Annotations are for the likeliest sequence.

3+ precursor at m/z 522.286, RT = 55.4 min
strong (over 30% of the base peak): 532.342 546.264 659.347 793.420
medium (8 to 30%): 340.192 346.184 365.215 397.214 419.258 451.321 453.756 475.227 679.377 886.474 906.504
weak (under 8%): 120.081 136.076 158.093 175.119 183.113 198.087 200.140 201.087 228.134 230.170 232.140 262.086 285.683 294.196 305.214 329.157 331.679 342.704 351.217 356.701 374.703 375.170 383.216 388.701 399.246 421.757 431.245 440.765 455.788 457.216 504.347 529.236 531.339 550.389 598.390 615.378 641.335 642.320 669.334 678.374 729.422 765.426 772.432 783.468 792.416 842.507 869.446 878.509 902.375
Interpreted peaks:
158.09 → y1-NH3+
175.12 → y1+
200.14 → NL-CO internal
201.09 → AE internal
228.13 → NL internal
232.14 → y2+
262.09 → M[Oxidation]N internal
305.21 → intact tag
329.16 → y3-NH3+
346.18 → y3+
375.17 → LM[Oxidation]N internal
419.26 → b1+
457.22 → y4-H2O+
475.23 → y4+
504.35 → a2+
529.24 → y5-NH3+
532.34 → b2+
546.26 → y5+
615.38 → b3-CH4SO+
641.34 → y6-H2O+
642.32 → y6-NH3+
659.35 → y6+
679.38 → b3+
729.42 → b4-CH4SO+
765.43 → a4+
772.43 → y7+
793.42 → b4+
842.51 → b5-CH4SO+
869.45 → y8-NH3+
878.51 → a5+
886.47 → y8+
906.50 → b5+
Candidate peptides:
1. [TMTpro]-NLM[Oxidation]NLLAENGR (0.99)
PTMs: a TMTpro tag on the N-terminus and oxidation on M3
Share of listed intensity explained: 76%
Bonds covered: 10 of 10
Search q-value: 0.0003
Species: Mus musculus
Observed mass: 1563.836 Da
Specificity: one end was not made by the enzyme

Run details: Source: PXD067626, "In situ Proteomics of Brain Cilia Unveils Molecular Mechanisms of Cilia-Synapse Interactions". The biological source of the sample is Mus musculus. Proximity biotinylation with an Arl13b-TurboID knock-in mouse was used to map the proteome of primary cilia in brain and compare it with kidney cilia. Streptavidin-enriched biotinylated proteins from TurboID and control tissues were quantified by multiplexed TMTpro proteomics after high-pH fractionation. Sample conditions: extract: streptavidin-enriched biotinylated proteins; fraction: fraction 7. The protease here was trypsin. Fragmentation: HCD.